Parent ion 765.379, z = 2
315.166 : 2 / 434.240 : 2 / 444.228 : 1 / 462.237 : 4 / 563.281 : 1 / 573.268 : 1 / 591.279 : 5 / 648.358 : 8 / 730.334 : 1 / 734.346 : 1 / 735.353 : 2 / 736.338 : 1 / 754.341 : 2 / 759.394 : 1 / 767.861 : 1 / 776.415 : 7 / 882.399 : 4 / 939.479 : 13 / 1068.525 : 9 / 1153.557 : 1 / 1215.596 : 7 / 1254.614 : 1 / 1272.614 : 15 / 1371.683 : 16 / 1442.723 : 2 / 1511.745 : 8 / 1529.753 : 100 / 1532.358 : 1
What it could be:
1) SAVGFEYQGK[hydroxyisobutyryl]TEK, fairly confident, 90%
Elemental formula: C68H104N16O24
Protein: Src substrate cortactin (Cttn, Q60598)
Taxon: Mus musculus
Ions assigned:
315.166	b4
434.240	a5
444.228	b5-18
462.237	b5
563.281	a6
573.268	b6-18
591.279	b6
648.358	y5
736.338	b7-18
754.341	b7
759.394	y6-17
776.415	y6
882.399	b8
939.479	y7
1068.525	y8
1153.557	b10
1215.596	y9
1254.614	b11
1272.614	y10
1371.683	y11
1442.723	y12
1529.753	parent

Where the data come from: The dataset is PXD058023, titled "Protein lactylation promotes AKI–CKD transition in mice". Organism: Mus musculus. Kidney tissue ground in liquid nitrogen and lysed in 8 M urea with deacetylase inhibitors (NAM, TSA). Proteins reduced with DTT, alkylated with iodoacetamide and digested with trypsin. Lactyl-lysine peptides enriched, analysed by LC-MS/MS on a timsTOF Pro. Recorded for this sample: material: kidney. Protease used: trypsin. Spectra were acquired on timsTOF Pro. Processing: isotope clusters collapsed and converted to charge 1; other peaks left as measured.